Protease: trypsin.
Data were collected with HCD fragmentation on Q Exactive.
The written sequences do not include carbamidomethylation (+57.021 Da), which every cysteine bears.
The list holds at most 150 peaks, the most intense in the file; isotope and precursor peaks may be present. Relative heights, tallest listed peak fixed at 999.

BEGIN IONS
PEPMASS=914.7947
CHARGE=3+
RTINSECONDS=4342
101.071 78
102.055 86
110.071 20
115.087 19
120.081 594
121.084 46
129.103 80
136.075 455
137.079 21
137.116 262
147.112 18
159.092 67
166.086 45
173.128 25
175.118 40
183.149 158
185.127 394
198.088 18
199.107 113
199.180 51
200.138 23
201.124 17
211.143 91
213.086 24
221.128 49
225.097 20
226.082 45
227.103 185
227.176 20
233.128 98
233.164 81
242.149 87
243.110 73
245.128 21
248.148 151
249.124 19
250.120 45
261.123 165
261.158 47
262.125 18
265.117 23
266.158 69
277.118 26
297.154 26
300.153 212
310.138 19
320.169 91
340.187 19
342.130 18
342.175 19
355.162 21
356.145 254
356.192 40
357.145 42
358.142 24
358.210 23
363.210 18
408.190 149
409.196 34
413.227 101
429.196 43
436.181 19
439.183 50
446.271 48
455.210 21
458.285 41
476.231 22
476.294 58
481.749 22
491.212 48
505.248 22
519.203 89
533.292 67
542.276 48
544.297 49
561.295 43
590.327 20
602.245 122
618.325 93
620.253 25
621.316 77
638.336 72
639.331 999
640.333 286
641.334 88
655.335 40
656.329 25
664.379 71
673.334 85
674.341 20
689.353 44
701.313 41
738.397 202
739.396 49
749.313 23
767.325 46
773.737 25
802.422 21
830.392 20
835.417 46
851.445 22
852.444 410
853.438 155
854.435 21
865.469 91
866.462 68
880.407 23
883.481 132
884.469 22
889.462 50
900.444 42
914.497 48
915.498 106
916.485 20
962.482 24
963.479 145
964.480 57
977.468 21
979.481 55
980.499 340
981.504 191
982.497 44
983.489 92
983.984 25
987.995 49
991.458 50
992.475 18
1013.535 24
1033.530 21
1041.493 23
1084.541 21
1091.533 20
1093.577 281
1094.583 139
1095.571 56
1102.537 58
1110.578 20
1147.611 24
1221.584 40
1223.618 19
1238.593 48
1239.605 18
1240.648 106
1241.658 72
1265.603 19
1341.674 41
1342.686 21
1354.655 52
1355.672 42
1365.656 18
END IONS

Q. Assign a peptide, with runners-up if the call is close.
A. EK[+8.0142]PYFPIPEEYTFIQNVPLEDR[+10.0083] (near certain)

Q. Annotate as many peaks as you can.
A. 639.33 -> y5, 120.08 -> imm. F, 136.08 -> imm. Y, 852.44 -> y7, 185.13 -> y1, 980.50 -> y8, 640.33 -> y5 isotope, 1093.58 -> y9, 356.15 -> internal-PEE, 300.15 -> y2, 738.40 -> y6, 981.50 -> y8 isotope, 227.10 -> internal-PE, 261.12 -> internal-PY, 183.15 -> internal-PI-CO, 248.15 -> b2-H2O, 408.19 -> internal-PYF, 963.48 -> y8-NH3, 1094.58 -> y9 isotope, 883.48 -> b7, 199.11 -> internal-PE-CO, 1240.65 -> y10, 233.13 -> internal-PY-CO, 618.33 -> internal-PYFPI, 211.14 -> internal-PI, 865.47 -> b7-H2O, 320.17 -> y5++, 519.20 -> internal-PEEY, 641.33 -> y5 2nd isotope, 242.15 -> internal-IQ, 102.06 -> a1, 673.33 -> b5, 233.16 -> internal-FI-CO, 101.07 -> imm. Q, 621.32 -> y5-H2O, 1241.66 -> y10 isotope, 266.16 -> b2, 964.48 -> y8-NH3 isotope, 221.13 -> internal-TF-CO, 544.30 -> internal-K[+8.0142]PYF, 739.40 -> y6 isotope, 542.28 -> y4, 261.16 -> internal-FI, 767.33 -> internal-PEEYTF, 121.08 -> imm. F isotope, 835.42 -> y7-NH3, 429.20 -> y3, 357.15 -> internal-PEE isotope, 1221.58 -> b10-NH3, 655.34 -> b5-H2O, 356.19 -> internal-IQN, 409.20 -> internal-PYF isotope, 620.25 -> internal-PEEYT, 962.48 -> y8-H2O, 265.12 -> internal-YT, 358.21 -> internal-FPI, 481.75 -> y8-H2O++, 245.13 -> internal-FP, 455.21 -> internal-PLED, 137.08 -> imm. Y isotope, 674.34 -> b5 isotope, 249.12 -> internal-TF, 340.19 -> internal-IPE, 1223.62 -> y10-NH3, 342.18 -> internal-QNV, 262.13 -> internal-PY isotope, 363.21 -> b3

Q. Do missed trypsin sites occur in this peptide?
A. Missed cleavages: none.

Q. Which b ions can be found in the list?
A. b2, b3, b5 and b7.

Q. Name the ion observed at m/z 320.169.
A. m/z 320.169 is due to y5++, that is, the last 5 residues (PLEDR), charge 2+.